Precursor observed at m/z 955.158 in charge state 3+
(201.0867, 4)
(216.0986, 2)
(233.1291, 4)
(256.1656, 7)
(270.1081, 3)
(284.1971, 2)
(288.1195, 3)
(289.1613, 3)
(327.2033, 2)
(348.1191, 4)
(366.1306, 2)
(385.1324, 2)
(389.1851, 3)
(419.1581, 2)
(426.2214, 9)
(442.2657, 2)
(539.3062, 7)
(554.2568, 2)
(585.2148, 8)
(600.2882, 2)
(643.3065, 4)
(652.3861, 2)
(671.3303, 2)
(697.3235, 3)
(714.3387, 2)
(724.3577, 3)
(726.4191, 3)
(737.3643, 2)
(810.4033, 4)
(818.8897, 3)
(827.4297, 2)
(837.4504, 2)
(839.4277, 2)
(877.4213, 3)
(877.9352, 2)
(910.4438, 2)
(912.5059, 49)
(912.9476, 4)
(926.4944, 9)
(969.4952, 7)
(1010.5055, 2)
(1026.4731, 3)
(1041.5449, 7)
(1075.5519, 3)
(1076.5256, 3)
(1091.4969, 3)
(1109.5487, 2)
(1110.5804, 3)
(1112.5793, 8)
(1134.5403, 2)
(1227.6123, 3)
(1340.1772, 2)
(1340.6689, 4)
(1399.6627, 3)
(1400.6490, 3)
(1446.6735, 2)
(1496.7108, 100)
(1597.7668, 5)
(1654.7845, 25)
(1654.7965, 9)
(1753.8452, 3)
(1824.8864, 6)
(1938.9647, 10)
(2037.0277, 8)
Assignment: AIAESQNLVLAVGTPGDDAEPYLIHNR - confident
Molecular formula: C125H199N35O42
Calculated mass: 2862.4512 Da
Bonds covered: 20 of 26
From protein: Arginine N-succinyltransferase subunit beta (aruG, P80358)
Residues: 266-292
Order not shown by the fragments: A1-I2, E4-Q6, G16-D17, P21-Y22, N26-R27
Fragment annotation: y13 = 1496.7108, y7 = 912.5059, y15 = 1654.7845, y3 = 426.2214, b9 = 926.4944, int. PGDDAE = 585.2148, y19 = 2037.0277, y9 = 1112.5793, y8 = 1041.5449, b3 = 256.1656, y18^2 = 969.4952, y4 = 539.3062, y17 = 1824.8864, y14 = 1597.7668, y17^2 = 912.9476, y25^2 iso1 = 1340.6689, int. AE = 201.0867, b8-17 = 810.4033, int. PGD = 270.1081, y16 = 1753.8452, y15-18^2 = 818.8897, y10 = 1227.6123, b7-17 = 697.3235, y16^2 = 877.4213, y2 = 289.1613, y20^2 = 1075.5519, y12 = 1399.6627, int. AES = 288.1195, b8 = 827.4297, y5 = 652.3861, int. NLV = 327.2033, y25^2 = 1340.1772, y19-17^2 = 1010.5055, int. PGDD = 385.1324, int. VLA = 284.1971, b6 = 600.2882, b7 = 714.3387, int. SQ = 216.0986

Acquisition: Material from Pseudomonas aeruginosa BWHPSA046 was analysed. Recorded for this sample: strain: PAO1; material: total cell lysate; extract: streptavidin enrichment of desthiobiotin-clicked proteins. Digestion: trypsin. Mass spectrometer: Q Exactive Plus. Note that fragments of known charge are reported as if singly charged.